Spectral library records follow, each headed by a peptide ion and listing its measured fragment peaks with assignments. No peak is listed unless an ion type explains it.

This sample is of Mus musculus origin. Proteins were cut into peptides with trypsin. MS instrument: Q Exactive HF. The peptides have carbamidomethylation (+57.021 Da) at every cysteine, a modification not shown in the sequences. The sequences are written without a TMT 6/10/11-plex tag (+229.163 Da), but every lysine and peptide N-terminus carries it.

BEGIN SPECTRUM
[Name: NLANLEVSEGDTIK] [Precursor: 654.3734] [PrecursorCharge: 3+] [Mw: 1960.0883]
mz Intensity Ion
102.06 21 Imm-E
169.10 2 int(VS-H2O)
187.11 2 int(VS)
189.09 9 int(SE-CO)
199.07 4 int(SE-H2O)
200.14 2 int(NL-CO)
217.08 14 int(SE)
228.13 2 int(NL)
230.17 28 whole tag
243.13 5 int(LE)
256.09 4 int(SEG-H2O)
274.10 7 int(SEG)
316.22 3 a(1)
344.21 21 b(1)
359.25 2 y(1)-NH3
376.28 71 y(1)
389.13 2 int(SEGD)
429.30 8 a(2)
457.30 33 b(2)
489.36 24 y(2)
500.34 3 a(3)
528.34 35 b(3)
590.41 24 y(3)
614.38 6 a(4)
642.38 100 b(4)
705.44 9 y(4)
727.47 9 a(5)
744.45 5 y(5)-H2O
755.46 34 b(5)
762.46 20 y(5)
856.51 9 a(6)
867.48 5 b(6)-NH3
873.49 2 y(6)-H2O
884.51 47 b(6)
891.50 3 y(6)
960.52 2 y(7)-H2O
978.53 8 y(7)
983.58 4 b(7)
1052.59 2 b(8)-H2O
1077.60 2 y(8)
END SPECTRUM
Match probability: 99%

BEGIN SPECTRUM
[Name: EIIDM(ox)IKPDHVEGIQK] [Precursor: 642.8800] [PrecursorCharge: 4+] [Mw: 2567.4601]
mz Intensity Ion
101.07 7 Imm-Q
102.06 8 Imm-E
110.07 41 Imm-H
230.17 100 whole tag
350.15 4 int(PDH)
359.21 11 b(1)
376.28 60 y(1)
472.30 10 b(2)
487.31 8 y(2)-NH3
504.34 18 y(2)
585.38 5 b(3)
659.40 14 b(7)++
674.44 17 y(4)
700.41 22 b(4)
783.45 6 b(5)-CH4SO
785.47 5 y(5)-H2O
803.48 17 y(5)
902.55 5 y(6)
END SPECTRUM
Match probability: 90%